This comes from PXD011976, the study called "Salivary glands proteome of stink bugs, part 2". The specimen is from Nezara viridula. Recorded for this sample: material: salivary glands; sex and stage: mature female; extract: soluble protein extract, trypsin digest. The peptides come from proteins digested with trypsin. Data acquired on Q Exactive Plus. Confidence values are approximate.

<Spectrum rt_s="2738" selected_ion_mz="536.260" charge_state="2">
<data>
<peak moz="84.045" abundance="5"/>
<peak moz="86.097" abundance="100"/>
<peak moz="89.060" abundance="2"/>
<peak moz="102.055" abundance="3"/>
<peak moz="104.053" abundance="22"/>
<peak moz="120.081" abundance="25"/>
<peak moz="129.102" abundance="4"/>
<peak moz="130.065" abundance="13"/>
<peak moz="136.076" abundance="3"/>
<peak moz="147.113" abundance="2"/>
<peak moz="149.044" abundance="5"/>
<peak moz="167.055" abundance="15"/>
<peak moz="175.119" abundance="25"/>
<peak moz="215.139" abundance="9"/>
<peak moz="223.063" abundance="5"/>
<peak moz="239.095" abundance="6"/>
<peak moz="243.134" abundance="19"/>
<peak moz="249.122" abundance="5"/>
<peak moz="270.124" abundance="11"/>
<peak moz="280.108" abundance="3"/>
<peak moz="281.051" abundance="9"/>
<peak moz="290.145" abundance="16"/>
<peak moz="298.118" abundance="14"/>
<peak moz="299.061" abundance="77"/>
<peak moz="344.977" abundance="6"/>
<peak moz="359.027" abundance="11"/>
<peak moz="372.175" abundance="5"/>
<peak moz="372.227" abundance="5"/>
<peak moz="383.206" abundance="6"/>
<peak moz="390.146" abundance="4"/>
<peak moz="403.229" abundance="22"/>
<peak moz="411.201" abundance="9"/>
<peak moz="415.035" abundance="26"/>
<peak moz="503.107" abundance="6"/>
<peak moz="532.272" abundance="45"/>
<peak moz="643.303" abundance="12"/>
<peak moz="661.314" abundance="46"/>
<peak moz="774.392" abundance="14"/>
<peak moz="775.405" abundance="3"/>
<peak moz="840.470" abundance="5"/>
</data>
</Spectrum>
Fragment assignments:
* 175.119 = y1
* 290.145 = y2
* 403.229 = y3
* 532.272 = y4
* 661.314 = y5
* 774.392 = y6
* 298.118 = b2
* 411.201 = b3
* 643.303 = y5-H2O
* 280.108 = b2-H2O
* 84.045 = a1
* 270.124 = a2
* 383.206 = a3
* 215.139 = internal-LE-CO
* 243.134 = internal-LE
* 372.175 = internal-LEE
* 86.097 = imm(L/I)
* 102.055 = imm(E)
Top hit: (pyro)-QWLEEIDR - very strong
PTMs: cyclisation to pyroglutamate on the N-terminus
Calculated mass: 1070.5033 Da
Explained intensity: 58%
Bonds covered: 6 of 7
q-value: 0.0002
Protein: Ras-related protein Rab-1A (NEZAVI_LOCUS4836, A0A9P0EBG1)
Residues the ladder does not order: Q1-W2